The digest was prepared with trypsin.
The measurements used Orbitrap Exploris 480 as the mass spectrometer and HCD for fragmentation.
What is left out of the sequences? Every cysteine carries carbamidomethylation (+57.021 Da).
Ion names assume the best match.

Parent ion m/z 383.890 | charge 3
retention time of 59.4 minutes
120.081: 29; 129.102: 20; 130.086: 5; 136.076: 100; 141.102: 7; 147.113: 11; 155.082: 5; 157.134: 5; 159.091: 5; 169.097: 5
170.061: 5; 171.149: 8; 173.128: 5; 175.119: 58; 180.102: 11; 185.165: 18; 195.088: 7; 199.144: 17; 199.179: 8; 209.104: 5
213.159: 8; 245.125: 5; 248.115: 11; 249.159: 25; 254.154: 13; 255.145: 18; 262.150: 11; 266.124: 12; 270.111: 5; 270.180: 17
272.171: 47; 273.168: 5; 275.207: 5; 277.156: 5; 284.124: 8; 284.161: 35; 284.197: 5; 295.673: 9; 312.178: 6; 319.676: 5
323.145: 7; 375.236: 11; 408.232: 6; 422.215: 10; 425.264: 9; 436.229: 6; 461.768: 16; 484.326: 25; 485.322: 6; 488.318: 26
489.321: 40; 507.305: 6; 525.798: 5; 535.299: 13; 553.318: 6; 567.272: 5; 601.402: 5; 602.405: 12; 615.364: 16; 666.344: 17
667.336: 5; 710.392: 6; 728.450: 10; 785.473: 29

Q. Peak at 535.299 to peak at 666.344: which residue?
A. Observed difference: 131.045. Matching residue: methionine (M). Residue mass: 131.040.

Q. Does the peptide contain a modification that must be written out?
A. None to report.

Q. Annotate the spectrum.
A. y1 (175.12) | y2 (272.17) | y4 (484.33) | y5 (615.36) | y6 (728.45) | y7 (785.47) | y8++ (461.77) | y10++ (525.80) | b5 (422.22) | b6 (535.30) | b7 (666.34) | y2-NH3 (255.15) | a2 (129.10) | a6 (507.31) | internal-GAH (266.12) | internal-GAHG (323.15)

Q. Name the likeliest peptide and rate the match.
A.
1. VGAHGLMVIPR | 0.99

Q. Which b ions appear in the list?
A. b5, b6 and b7.